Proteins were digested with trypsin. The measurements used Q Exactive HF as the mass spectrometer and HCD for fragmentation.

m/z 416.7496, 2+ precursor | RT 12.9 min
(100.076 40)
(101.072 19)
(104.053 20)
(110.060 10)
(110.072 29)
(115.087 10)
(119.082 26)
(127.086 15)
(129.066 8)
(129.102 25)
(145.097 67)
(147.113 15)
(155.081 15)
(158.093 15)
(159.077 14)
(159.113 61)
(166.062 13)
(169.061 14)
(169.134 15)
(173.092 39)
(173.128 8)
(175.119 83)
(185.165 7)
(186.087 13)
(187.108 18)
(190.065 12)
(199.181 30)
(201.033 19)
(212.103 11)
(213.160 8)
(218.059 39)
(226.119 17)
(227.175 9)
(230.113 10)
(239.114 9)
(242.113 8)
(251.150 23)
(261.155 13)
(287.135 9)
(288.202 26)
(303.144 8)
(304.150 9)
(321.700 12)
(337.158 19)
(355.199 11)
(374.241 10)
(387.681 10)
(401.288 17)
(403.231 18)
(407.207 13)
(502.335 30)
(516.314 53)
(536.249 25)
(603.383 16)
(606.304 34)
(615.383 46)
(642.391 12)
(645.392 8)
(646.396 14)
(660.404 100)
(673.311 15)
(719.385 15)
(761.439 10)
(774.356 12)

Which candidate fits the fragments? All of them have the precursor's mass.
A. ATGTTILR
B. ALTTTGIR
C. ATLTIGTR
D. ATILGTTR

It's A: ATGTTILR. Matched b and y ions per candidate: 8 for A, 3 for B, 4 for C and 4 for D.

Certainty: 0.99
Peaks accounted for:
- 145.097: a2
- 155.081: b2-H2O
- 158.093: y1-NH3
- 173.092: b2
- 175.119: y1
- 212.103: b3-H2O
- 230.113: b3
- 288.202: y2
- 321.700: y6-H2O++
- 401.288: y3
- 502.335: y4
- 603.383: y5
- 642.391: y6-H2O
- 660.404: y6